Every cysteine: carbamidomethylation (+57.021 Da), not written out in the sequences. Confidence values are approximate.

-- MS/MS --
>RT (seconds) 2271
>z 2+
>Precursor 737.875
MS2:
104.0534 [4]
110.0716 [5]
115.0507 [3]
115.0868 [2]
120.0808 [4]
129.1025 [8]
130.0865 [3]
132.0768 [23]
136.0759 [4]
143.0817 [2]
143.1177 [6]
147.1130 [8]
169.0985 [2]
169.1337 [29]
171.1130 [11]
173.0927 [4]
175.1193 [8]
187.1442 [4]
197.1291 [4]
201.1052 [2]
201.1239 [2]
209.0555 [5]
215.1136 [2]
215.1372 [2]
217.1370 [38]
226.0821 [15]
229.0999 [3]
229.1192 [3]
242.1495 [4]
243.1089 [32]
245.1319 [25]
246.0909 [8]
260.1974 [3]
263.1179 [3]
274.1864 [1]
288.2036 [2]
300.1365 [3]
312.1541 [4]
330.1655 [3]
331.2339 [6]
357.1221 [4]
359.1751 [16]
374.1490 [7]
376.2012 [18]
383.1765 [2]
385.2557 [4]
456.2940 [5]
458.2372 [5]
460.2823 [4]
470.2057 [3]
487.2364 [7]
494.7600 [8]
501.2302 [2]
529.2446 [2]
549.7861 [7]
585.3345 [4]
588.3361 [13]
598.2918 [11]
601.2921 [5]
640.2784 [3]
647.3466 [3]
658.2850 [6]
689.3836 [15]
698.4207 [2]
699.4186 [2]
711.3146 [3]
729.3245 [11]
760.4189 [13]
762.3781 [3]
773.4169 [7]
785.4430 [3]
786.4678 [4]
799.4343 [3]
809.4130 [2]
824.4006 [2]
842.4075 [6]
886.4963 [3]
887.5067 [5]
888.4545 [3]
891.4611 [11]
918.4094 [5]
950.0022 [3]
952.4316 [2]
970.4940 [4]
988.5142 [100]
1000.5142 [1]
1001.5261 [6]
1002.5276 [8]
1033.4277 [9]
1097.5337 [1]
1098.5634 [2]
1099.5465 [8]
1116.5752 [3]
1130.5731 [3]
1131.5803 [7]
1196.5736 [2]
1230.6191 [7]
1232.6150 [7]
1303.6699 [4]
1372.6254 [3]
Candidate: LMNQPMATGAEALK
Confidence in the match: 0.99
Also possible: none in contention
Molecular formula: C62H107N17O20S2 | Explained intensity: 51% | Bond coverage: 10 of 13 | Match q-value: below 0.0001 | Protein's organism: Frankia alni | Observed mass: 1473.735 Da | Stretches of unproven order: L1-M2, G9-E11
Explained peaks: 147.1130 = y1; 260.1974 = y2; 331.2339 = y3; 588.3361 = y6; 689.3836 = y7; 760.4189 = y8; 891.4611 = y9; 988.5142 = y10; 494.7600 = y10^2; 1116.5752 = y11; 1230.6191 = y12; 245.1319 = b2; 359.1751 = b3; 487.2364 = b4; 129.1025 = y1-H2O; 130.0865 = y1-NH3; 1098.5634 = y11-H2O; 1099.5465 = y11-NH3; 549.7861 = y11-H2O^2; 470.2057 = b4-NH3; 217.1370 = a2; 173.0927 = internal-AT; 201.1052 = internal-PM-CO; 215.1136 = internal-NQ-CO; 229.0999 = internal-PM; 243.1089 = internal-NQ; 246.0909 = internal-MN; 300.1365 = internal-PMA; 374.1490 = internal-MNQ; 529.2446 = internal-PMATGA; 104.0534 = imm. M

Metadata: The sample was sourced from Frankia alni ACN14a. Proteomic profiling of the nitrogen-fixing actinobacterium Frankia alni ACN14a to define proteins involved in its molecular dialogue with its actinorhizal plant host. Conditions of this sample: strain: ACN14a. Peptides were produced with trypsin as the protease. The data come from Q Exactive.